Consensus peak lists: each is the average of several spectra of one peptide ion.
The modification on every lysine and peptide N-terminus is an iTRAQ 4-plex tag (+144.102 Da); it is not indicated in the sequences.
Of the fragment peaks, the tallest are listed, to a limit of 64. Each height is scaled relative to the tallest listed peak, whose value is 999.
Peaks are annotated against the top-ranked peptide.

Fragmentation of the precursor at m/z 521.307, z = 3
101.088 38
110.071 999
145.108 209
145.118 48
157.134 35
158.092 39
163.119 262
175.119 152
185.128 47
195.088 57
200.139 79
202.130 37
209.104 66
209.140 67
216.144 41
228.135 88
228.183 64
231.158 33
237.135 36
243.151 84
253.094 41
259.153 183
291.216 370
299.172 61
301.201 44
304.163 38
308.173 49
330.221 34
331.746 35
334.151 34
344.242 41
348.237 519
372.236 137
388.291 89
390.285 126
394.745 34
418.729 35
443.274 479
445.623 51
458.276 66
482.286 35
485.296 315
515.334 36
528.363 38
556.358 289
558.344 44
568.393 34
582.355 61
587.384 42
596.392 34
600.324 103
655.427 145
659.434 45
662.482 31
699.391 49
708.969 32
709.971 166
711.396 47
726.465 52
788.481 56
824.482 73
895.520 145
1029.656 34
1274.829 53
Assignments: y1 +K = 291.216, y2 +G = 348.237, y3 +H = 485.296, y3++ = 243.151, y4 +D = 600.324, y5 +V = 699.391, y6++ +H = 418.729, b1 +N = 259.153, b2 +I = 372.236, b3 +A = 443.274, b4 +I = 556.358, b5 +V = 655.427, b6 +A = 726.465, y2-H2O = 330.221, a1 = 231.158, a2 = 344.242, a4 = 528.363, int. IA-CO = 157.134, int. IA = 185.128, int. HG = 195.088, int. AH = 209.104, int. HV-CO = 209.140, int. HV = 237.135, int. DH = 253.094, int. VAH = 308.173, imm H = 110.071, tag ion = 145.108
Candidate peptides:
#1 NIAIVAHVDHGK (confidence 99%)
Monoisotopic mass: 1560.8980 Da | Intensity explained: 65% | Cleavages seen: 11 of 11 | Protein match: Putative elongation factor TypA-like SVR3, chloroplastic (SVR3, F4K410) | Position in protein: 84-95 | Stretches of unproven order: none

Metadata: The origin of the sample is Arabidopsis thaliana. Peptide fragmentation: HCD.